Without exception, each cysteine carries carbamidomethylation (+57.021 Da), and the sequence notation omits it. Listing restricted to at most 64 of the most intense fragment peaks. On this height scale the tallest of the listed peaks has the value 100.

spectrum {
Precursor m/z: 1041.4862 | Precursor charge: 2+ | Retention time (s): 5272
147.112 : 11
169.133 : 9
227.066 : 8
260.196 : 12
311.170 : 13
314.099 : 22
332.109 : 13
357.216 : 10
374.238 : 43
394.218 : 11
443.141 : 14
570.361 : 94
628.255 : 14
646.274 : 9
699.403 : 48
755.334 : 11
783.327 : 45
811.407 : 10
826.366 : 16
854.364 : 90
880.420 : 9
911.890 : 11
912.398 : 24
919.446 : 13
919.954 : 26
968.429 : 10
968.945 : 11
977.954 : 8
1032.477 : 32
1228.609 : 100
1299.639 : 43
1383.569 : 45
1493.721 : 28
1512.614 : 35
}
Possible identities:
  (ac)-SDSEKGHAPETSDEPVNLK [0.99]
Mods: acetylation on the N-terminus
Calculated mass: 2080.9549 Da
Error: +1.4 ppm
Share of listed intensity explained: 96%
Backbone bonds with an ion: 12 of 18
Source protein: Caveolin (TRIADDRAFT_56887, B3RWV2)
Peak annotations:
- 1228.609: y11+
- 570.361: y5+
- 854.364: b8+
- 699.403: y6+
- 1383.569: b13+
- 783.327: b7+
- 374.238: y3+
- 1299.639: y12+
- 1512.614: b14+
- 1032.477: prec-H2O++
- 1493.721: y14+
- 919.954: y17++ isotope
- 912.398: b17++ isotope
- 314.099: b3-H2O+
- 826.366: a8+
- 443.141: b4-H2O+
- 628.255: b6-H2O+
- 311.170: int(PVN)
- 332.109: b3+
- 919.446: y17++
- 260.196: y2+
- 911.890: b17++
- 394.218: int(KGHA)
- 147.112: y1+
- 755.334: a7+
- 968.429: b18++
- 811.407: y15++
- 357.216: y3-NH3+
- 646.274: b6+
- 227.066: b2-H2O+

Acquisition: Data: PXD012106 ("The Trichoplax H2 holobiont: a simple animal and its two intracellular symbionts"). The analysed material came from Trichoplax sp. H2. Proteins were digested with trypsin. Setup: Q Exactive, HCD.